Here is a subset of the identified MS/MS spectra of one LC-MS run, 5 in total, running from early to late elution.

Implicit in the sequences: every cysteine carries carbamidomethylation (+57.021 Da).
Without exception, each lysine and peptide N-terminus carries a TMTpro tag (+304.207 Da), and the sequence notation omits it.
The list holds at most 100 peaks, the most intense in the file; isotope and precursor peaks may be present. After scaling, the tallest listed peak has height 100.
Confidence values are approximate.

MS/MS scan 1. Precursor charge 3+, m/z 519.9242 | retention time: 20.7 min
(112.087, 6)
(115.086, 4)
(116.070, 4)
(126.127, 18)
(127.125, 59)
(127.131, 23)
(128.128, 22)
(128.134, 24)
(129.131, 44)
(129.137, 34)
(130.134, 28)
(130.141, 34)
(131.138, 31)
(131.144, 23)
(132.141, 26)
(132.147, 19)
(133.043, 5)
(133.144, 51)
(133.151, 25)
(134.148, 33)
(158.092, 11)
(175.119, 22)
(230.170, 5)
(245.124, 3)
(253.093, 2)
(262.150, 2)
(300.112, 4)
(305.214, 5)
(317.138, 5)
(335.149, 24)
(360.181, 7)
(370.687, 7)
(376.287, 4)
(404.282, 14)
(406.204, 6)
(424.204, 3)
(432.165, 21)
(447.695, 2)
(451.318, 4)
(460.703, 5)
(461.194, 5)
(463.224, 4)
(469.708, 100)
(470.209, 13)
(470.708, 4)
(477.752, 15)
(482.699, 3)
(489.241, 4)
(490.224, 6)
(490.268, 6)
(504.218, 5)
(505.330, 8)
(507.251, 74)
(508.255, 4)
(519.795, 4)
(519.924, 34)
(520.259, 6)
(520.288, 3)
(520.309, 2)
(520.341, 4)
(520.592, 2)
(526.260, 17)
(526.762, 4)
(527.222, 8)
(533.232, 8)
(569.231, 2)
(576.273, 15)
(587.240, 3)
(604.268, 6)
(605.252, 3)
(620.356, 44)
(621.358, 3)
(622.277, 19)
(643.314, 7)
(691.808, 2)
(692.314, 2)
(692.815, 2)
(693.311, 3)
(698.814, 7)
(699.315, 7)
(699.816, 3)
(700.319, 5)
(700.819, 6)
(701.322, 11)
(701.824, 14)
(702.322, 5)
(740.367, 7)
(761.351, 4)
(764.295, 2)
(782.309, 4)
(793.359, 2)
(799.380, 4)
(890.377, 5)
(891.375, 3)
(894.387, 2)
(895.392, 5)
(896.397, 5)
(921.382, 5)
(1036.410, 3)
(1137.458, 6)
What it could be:
1. VTDCRDTGSSR (confidence 99%)
Theoretical neutral mass: 1556.7538 Da
Backbone bonds with an ion: 8 of 10
Protein: Ribonuclease 4 (RNASE4, P34096)
Peak annotations:
- 175.119: y1 +R
- 262.150: y2 +S
- 406.204: y4 +GS
- 507.251: y5 +T
- 622.277: y6 +D
- 469.708: y8^2 +CR
- 527.222: y9^2 +D
- 404.282: b1 +V
- 505.330: b2 +T
- 620.356: b3 +D
- 526.260: b6^2 +CRD
- 158.092: y1-NH3
- 245.124: y2-NH3
- 489.241: y5-H2O
- 490.224: y5-NH3
- 604.268: y6-H2O
- 605.252: y6-NH3
- 761.351: y7-NH3
- 921.382: y8-NH3
- 460.703: y8-H2O^2
- 461.194: y8-NH3^2
- 1036.410: y9-NH3
- 1137.458: y10-NH3
- 569.231: y10-NH3^2
- 376.287: a1
- 519.924: parent^3
- 317.138: internal-CR
- 432.165: internal-DCR
- 112.087: imm R-NH3
- 133.043: imm C(cam)
- 305.214: whole tag
- 126.127: tag reporter
- 127.125: tag reporter
- 127.131: tag reporter
- 128.128: tag reporter
- 128.134: tag reporter
- 129.131: tag reporter
- 129.137: tag reporter
- 130.134: tag reporter
- 130.141: tag reporter
- 131.138: tag reporter
- 131.144: tag reporter
- 132.141: tag reporter
- 132.147: tag reporter
- 133.144: tag reporter
- 133.151: tag reporter
- 134.148: tag reporter
- 470.209: y8^2 M+1
- 470.708: y8^2 M+2
- 508.255: y5 M+1
- 520.259: parent^3 M+1
- 526.762: b6^2 M+1
- 621.358: b3 M+1

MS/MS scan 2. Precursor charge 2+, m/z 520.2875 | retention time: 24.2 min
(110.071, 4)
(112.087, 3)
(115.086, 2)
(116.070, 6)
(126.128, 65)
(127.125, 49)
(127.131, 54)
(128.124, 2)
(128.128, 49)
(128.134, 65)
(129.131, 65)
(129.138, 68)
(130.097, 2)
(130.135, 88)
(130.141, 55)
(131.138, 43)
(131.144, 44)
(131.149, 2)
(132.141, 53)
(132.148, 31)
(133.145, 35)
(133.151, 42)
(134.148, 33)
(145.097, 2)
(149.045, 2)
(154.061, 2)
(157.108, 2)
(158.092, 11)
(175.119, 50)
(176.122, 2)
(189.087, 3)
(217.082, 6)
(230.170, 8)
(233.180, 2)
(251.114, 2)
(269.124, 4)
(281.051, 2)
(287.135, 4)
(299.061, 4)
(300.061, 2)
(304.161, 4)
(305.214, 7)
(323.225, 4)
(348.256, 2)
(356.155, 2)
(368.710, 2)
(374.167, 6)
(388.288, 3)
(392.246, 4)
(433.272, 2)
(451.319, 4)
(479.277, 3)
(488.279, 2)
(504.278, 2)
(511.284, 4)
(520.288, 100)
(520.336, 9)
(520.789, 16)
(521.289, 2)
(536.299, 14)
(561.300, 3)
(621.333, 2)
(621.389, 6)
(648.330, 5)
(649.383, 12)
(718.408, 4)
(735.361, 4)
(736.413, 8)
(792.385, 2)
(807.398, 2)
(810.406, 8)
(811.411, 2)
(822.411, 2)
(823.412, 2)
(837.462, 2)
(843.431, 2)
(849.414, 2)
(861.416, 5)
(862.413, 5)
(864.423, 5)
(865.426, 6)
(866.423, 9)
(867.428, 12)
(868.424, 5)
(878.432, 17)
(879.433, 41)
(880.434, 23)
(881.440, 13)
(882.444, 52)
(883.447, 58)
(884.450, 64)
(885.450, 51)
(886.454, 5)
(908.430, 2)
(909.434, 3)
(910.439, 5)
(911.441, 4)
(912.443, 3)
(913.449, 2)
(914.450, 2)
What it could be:
1. SSGLSER (confidence 98%)
Theoretical neutral mass: 1038.5630 Da
Backbone bonds with an ion: 6 of 6
Peak annotations:
- 175.119: y1 +R
- 304.161: y2 +E
- 504.278: y4 +LS
- 561.300: y5 +G
- 648.330: y6 +S
- 392.246: b1 +S
- 479.277: b2 +S
- 536.299: b3 +G
- 649.383: b4 +L
- 736.413: b5 +S
- 157.108: y1-H2O
- 158.092: y1-NH3
- 287.135: y2-NH3
- 374.167: y3-NH3
- 718.408: b5-H2O
- 621.389: a4
- 511.284: parent-H2O^2
- 520.288: parent^2
- 112.087: imm R-NH3
- 305.214: whole tag
- 126.128: tag reporter
- 127.125: tag reporter
- 127.131: tag reporter
- 128.124: tag reporter
- 128.128: tag reporter
- 128.134: tag reporter
- 129.131: tag reporter
- 129.138: tag reporter
- 130.135: tag reporter
- 130.141: tag reporter
- 131.138: tag reporter
- 131.144: tag reporter
- 131.149: tag reporter
- 132.141: tag reporter
- 132.148: tag reporter
- 133.145: tag reporter
- 133.151: tag reporter
- 134.148: tag reporter
- 176.122: y1 M+1
- 520.789: parent^2 M+1
- 521.289: parent^2 M+2

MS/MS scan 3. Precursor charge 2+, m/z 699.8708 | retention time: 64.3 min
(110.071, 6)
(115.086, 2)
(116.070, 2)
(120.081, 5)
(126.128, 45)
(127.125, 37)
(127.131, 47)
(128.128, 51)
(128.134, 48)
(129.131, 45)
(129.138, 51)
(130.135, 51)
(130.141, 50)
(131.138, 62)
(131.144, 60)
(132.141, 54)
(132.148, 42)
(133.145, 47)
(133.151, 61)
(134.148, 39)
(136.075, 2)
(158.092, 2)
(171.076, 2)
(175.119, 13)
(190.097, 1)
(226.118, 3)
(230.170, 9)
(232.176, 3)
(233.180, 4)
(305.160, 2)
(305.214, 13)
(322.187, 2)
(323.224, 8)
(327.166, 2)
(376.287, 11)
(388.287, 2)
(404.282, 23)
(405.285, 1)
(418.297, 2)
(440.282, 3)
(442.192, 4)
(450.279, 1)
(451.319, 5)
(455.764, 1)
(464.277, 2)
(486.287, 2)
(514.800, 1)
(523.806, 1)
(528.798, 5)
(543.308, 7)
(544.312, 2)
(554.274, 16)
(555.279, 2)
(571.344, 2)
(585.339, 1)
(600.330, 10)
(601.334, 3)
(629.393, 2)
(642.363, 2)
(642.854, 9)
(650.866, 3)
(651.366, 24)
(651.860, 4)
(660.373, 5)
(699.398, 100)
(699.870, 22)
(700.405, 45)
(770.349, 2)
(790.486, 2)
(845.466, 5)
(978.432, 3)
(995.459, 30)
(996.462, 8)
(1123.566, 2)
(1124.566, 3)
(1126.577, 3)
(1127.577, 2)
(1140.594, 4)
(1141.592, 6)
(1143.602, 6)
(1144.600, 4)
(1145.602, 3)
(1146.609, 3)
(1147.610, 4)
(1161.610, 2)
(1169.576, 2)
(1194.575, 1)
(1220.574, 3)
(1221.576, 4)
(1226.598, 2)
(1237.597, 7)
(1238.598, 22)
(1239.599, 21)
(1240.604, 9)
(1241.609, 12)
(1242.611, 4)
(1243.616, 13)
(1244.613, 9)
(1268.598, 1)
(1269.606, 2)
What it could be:
1. VPQTDMTFR (confidence 99%)
Theoretical neutral mass: 1397.7298 Da
Backbone bonds with an ion: 5 of 8
Protein: Apolipoprotein B-100 (APOB, P04114)
Peak annotations:
- 175.119: y1 +R
- 322.187: y2 +F
- 554.274: y4 +MT
- 770.349: y6 +TD
- 995.459: y8 +PQ
- 404.282: b1 +V
- 629.393: b3 +PQ
- 845.466: b5 +TD
- 158.092: y1-NH3
- 305.160: y2-NH3
- 978.432: y8-NH3
- 376.287: a1
- 699.870: parent^2
- 327.166: internal-PQT
- 442.192: internal-PQTD
- 120.081: imm F
- 305.214: whole tag
- 126.128: tag reporter
- 127.125: tag reporter
- 127.131: tag reporter
- 128.128: tag reporter
- 128.134: tag reporter
- 129.131: tag reporter
- 129.138: tag reporter
- 130.135: tag reporter
- 130.141: tag reporter
- 131.138: tag reporter
- 131.144: tag reporter
- 132.141: tag reporter
- 132.148: tag reporter
- 133.145: tag reporter
- 133.151: tag reporter
- 134.148: tag reporter
- 405.285: b1 M+1
- 555.279: y4 M+1
- 996.462: y8 M+1

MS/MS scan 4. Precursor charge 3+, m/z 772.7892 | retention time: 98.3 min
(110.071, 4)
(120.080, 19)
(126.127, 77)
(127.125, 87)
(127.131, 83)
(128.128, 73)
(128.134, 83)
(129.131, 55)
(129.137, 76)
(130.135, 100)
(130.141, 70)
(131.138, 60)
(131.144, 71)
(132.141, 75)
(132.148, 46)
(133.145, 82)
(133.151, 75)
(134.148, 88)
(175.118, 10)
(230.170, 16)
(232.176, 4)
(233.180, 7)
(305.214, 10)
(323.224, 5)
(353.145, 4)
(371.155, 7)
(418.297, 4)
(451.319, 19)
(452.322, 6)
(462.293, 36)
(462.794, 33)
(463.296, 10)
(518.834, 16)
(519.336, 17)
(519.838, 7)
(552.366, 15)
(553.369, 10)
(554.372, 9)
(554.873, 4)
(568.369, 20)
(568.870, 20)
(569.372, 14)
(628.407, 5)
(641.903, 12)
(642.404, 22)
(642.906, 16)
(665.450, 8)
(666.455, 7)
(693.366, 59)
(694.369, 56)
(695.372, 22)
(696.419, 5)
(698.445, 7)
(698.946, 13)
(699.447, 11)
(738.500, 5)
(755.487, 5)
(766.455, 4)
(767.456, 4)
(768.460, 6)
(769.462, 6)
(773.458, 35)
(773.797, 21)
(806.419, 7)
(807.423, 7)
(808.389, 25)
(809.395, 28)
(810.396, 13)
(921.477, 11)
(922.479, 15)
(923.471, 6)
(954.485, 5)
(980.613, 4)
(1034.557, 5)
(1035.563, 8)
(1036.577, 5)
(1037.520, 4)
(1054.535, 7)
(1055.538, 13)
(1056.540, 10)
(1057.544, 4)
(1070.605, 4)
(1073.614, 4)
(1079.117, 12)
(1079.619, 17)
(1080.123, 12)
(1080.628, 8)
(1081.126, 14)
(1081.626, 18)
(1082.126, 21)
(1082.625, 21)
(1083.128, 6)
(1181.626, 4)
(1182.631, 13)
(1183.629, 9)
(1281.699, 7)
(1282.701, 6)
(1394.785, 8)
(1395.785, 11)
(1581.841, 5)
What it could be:
1. KADIVFLLDGSINFR (confidence 99%)
Theoretical neutral mass: 2315.3498 Da
Backbone bonds with an ion: 8 of 14
Protein: Collagen alpha-3(VI) chain (COL6A3, P12111)
Peak annotations:
- 175.118: y1 +R
- 693.366: y6
- 808.389: y7 +D
- 921.477: y8 +L
- 1034.557: y9 +L
- 1181.626: y10 +F
- 462.293: b3^2 +KAD
- 518.834: b4^2 +I
- 568.369: b5^2 +V
- 641.903: b6^2 +F
- 698.445: b7^2 +L
- 120.080: imm F
- 305.214: whole tag
- 126.127: tag reporter
- 127.125: tag reporter
- 127.131: tag reporter
- 128.128: tag reporter
- 128.134: tag reporter
- 129.131: tag reporter
- 129.137: tag reporter
- 130.135: tag reporter
- 130.141: tag reporter
- 131.138: tag reporter
- 131.144: tag reporter
- 132.141: tag reporter
- 132.148: tag reporter
- 133.145: tag reporter
- 133.151: tag reporter
- 134.148: tag reporter
- 462.794: b3^2 M+1
- 463.296: b3^2 M+2
- 519.336: b4^2 M+1
- 519.838: b4^2 M+2
- 568.870: b5^2 M+1
- 569.372: b5^2 M+2

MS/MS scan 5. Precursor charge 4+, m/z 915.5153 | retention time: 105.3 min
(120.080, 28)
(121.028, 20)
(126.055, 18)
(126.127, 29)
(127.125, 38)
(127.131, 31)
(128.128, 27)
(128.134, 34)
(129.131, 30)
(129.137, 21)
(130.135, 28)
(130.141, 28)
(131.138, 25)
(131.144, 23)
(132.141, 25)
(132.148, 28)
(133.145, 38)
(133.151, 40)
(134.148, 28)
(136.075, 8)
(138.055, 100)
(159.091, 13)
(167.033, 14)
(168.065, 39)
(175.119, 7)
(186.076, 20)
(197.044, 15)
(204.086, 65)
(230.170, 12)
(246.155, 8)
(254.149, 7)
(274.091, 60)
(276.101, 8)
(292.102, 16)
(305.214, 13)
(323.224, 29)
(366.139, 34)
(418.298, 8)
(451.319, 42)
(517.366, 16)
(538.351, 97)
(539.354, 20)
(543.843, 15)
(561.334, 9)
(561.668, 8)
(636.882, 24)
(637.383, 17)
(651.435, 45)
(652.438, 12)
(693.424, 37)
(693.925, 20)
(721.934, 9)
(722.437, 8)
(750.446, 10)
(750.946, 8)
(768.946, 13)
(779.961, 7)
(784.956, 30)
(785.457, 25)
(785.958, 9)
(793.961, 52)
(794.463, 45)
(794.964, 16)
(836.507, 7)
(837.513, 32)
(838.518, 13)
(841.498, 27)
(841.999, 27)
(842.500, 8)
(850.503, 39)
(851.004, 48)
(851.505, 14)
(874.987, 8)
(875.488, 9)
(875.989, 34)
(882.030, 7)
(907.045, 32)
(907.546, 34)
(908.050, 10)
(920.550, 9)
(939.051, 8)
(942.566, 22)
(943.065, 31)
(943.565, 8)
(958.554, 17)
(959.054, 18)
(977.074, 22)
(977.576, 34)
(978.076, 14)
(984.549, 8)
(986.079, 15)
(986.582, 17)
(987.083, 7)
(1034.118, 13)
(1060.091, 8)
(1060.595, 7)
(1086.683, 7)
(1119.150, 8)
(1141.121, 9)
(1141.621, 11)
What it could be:
1. KYSVWIGGSILASLSTFQQM[Oxidation]WISK (confidence 99%)
Theoretical neutral mass: 3658.0414 Da
Backbone bonds with an ion: 15 of 23
Peak annotations:
- 451.319: y1 +K
- 538.351: y2 +S
- 651.435: y3 +I
- 837.513: y4 +W
- 984.549: y5 +M[Oxidation]
- 1086.683: b4
- 543.843: b4^2
- 636.882: b5^2 +W
- 693.424: b6^2 +I
- 721.934: b7^2 +G
- 750.446: b8^2 +G
- 793.961: b9^2 +S
- 850.503: b10^2 +I
- 907.045: b11^2 +L
- 942.566: b12^2 +A
- 986.079: b13^2 +S
- 920.550: y5-CH4SO
- 784.956: b9-H2O^2
- 841.498: b10-H2O^2
- 977.074: b13-H2O^2
- 276.101: internal-QM[Oxidation]
- 120.080: imm F
- 136.075: imm Y
- 159.091: imm W
- 305.214: whole tag
- 126.127: tag reporter
- 127.125: tag reporter
- 127.131: tag reporter
- 128.128: tag reporter
- 128.134: tag reporter
- 129.131: tag reporter
- 129.137: tag reporter
- 130.135: tag reporter
- 130.141: tag reporter
- 131.138: tag reporter
- 131.144: tag reporter
- 132.141: tag reporter
- 132.148: tag reporter
- 133.145: tag reporter
- 133.151: tag reporter
- 134.148: tag reporter
- 539.354: y2 M+1
- 637.383: b5^2 M+1
- 652.438: y3 M+1
- 693.925: b6^2 M+1
- 722.437: b7^2 M+1
- 750.946: b8^2 M+1
- 785.457: b9-H2O^2 M+1
- 785.958: b9-H2O^2 M+2
- 794.463: b9^2 M+1
- 794.964: b9^2 M+2
- 838.518: y4 M+1
- 841.999: b10-H2O^2 M+1
- 842.500: b10-H2O^2 M+2
- 851.004: b10^2 M+1
- 851.505: b10^2 M+2
- 907.546: b11^2 M+1
- 908.050: b11^2 M+2
- 943.065: b12^2 M+1
- 943.565: b12^2 M+2
- 977.576: b13-H2O^2 M+1
- 978.076: b13-H2O^2 M+2
- 986.582: b13^2 M+1
- 987.083: b13^2 M+2

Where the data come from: Sample species: Homo sapiens. For digestion, trypsin was used. Instrument: Orbitrap Exploris 480 (fragmentation by HCD).